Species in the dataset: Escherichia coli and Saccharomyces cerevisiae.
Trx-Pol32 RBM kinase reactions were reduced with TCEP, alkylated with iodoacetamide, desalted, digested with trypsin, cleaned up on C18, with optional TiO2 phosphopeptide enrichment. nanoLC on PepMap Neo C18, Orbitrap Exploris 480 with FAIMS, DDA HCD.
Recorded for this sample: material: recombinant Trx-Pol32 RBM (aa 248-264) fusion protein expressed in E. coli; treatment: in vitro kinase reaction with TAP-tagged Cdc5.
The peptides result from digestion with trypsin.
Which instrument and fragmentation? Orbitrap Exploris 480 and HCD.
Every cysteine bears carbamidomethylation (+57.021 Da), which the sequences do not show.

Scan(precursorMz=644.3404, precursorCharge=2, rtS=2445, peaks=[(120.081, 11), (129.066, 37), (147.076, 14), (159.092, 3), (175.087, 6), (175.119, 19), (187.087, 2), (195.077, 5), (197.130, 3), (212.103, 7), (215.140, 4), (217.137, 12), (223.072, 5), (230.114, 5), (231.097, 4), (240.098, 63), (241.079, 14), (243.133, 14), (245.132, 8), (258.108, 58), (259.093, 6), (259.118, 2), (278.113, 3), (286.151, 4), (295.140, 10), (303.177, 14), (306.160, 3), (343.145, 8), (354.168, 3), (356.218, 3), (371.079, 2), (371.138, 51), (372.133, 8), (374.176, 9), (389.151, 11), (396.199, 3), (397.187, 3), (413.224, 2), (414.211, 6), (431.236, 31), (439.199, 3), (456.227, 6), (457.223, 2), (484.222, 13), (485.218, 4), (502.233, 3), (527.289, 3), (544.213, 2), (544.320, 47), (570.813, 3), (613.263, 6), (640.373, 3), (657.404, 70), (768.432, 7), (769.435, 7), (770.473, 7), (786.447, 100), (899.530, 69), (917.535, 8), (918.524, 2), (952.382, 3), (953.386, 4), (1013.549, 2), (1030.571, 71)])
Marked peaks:
y1: 175.119
y2: 303.177
y3: 431.236
y4: 544.320
y5: 657.404
y6: 786.447
y7: 899.530
y8: 1030.571
b2: 258.108
b3: 389.151
b4: 502.233
y2-NH3: 286.151
y3-H2O: 413.224
y3-NH3: 414.211
y4-NH3: 527.289
y5-NH3: 640.373
y6-H2O: 768.432
y8-NH3: 1013.549
y9-H2O(2+): 570.813
b2-H2O: 240.098
b2-NH3: 241.079
b3-H2O: 371.138
b4-H2O: 484.222
b5-H2O: 613.263
a2: 230.114
internal LE-CO: 215.140
internal ML-CO: 217.137
internal LE: 243.133
internal ML: 245.132
internal LEL: 356.218
internal MLE: 374.176
Best match: EQMLELLQQR
Confidence: 99%
Modifications: none
Formula: C54H94N16O18S
Calculated monoisotopic mass: 1286.6653 Da
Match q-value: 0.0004
Organism: Escherichia coli
Neutral mass: 1286.666 Da
Stretches of unproven order: E1-Q2